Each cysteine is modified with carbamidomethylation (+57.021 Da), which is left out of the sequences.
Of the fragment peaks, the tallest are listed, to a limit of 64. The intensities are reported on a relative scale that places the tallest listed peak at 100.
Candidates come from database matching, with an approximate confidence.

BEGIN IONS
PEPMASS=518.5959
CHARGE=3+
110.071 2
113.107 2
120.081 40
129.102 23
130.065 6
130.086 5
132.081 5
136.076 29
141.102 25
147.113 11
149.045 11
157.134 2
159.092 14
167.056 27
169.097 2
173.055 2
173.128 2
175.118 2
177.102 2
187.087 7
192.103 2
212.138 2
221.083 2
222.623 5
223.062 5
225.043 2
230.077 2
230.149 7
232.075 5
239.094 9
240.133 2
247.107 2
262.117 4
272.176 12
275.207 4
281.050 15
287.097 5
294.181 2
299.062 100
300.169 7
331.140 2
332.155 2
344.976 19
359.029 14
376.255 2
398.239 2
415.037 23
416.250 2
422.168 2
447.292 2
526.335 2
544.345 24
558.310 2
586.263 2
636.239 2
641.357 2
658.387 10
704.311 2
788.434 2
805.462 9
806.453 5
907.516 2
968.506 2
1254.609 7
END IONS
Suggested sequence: LWGDNYFNPATKK
Match probability: 99%
Modifications: none
Elemental formula: C73H104N18O20
Share of listed intensity explained: 39%
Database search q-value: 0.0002
Organism: Verticillium dahliae
Order not fixed by the main ion series: L1-W2, G3-N5
Interpreted peaks: 147.113 is y1 +K, 275.207 is y2 +K, 376.255 is y3 +T, 447.292 is y4 +A, 544.345 is y5 +P, 658.387 is y6 +N, 805.462 is y7 +F, 1254.609 is y11, 300.169 is b2 +LW, 586.263 is b5 +GDN, 129.102 is y1-H2O, 130.086 is y1-NH3, 526.335 is y5-H2O, 641.357 is y6-NH3, 788.434 is y7-NH3, 272.176 is a2, 287.097 is internal-GDN, 398.239 is internal-PATK, 120.081 is immonium F, 136.076 is immonium Y, 159.092 is immonium W

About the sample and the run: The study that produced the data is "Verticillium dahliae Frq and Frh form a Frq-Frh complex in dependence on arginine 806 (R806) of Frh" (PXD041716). Biological source: Verticillium dahliae JR2. Sample details: strain: JR2; material: mycelium; medium: simulated xylem medium; time: 2 days; extract: GFP pull-down eluate. Proteolysis: trypsin. The measurements were made on Q Exactive HF. Fragment peaks have been charge-reduced to 1+ wherever their charge could be determined.